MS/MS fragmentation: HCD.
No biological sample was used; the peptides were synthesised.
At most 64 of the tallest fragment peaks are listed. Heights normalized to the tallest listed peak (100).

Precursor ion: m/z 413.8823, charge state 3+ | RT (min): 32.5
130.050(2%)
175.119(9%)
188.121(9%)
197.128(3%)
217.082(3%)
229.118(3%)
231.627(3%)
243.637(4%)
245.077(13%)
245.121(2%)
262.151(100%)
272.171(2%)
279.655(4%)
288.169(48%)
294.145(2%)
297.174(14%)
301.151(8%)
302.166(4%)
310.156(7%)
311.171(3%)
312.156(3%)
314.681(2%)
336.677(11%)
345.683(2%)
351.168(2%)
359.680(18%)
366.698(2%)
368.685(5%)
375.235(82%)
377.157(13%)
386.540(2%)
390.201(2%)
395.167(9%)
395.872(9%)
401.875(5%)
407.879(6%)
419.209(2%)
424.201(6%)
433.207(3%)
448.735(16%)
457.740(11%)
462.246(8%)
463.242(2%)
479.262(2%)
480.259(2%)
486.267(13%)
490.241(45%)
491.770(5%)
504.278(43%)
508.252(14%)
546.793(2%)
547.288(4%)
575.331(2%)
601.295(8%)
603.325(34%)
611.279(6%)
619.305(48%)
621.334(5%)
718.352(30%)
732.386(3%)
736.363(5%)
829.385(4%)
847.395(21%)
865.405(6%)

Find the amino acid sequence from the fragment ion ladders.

Precursor: m/z 413.8823; charge: 3+; neutral mass: 1238.625 Da.

y series from the C-terminal end, starting value H2O + H+ (19.018):
y1 175.119: +156.101 = R
y2 262.151: +87.032 = S
y3 375.235: +113.084 = L/I
y4 504.278: +129.043 = E
y5 619.305: +115.027 = D
y6 732.386: +113.081 = L/I
Delta (MH+ - last y): 507.25 = a stretch that the mass alone does not identify

The b series is read from the N-terminus and starts from a proton (1.007):
b? 395.167: +394.160 = a stretch that the mass alone does not identify
b? 508.252: +113.085 = L/I
b? 621.334: +113.082 = L/I
b? 736.363: +115.029 = D
b? 865.405: +129.042 = E
Beyond the last b ion, up to the whole peptide (MH+, less water): 356.22 = a stretch that the mass alone does not identify

What the steps support is {394.160}LLDELSR; they leave the rest open. I and L are not distinguished.

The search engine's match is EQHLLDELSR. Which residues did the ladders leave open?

EQH accounts for the 394.160 gap (calc. 394.160).
Whole peptide: calculated 1238.626 Da, measured 1238.625.

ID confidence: 99%
Peak assignments:
mz,ion
175.119,y1
188.121,y3++
217.082,int DE-CO
229.118,int LD
243.637,y4-H2O++
245.077,int DE
245.121,y2-NH3
262.151,y2
301.151,y5-H2O++
302.166,b5-H2O++
310.156,y5++
311.171,b5++
359.680,b6-H2O++
366.698,y6++
368.685,b6++
375.235,y3
377.157,b3-H2O
395.167,b3
407.879,parent-H2O+++
424.201,b7-H2O++
433.207,b7++
479.262,int HLLD
480.259,a4
486.267,y4-H2O
490.241,b4-H2O
491.770,y8++
504.278,y4
508.252,b4
546.793,y9-H2O++
547.288,y9-NH3++
601.295,y5-H2O
603.325,b5-H2O
619.305,y5
621.334,b5
718.352,b6-H2O
732.386,y6
736.363,b6
847.395,b7-H2O
865.405,b7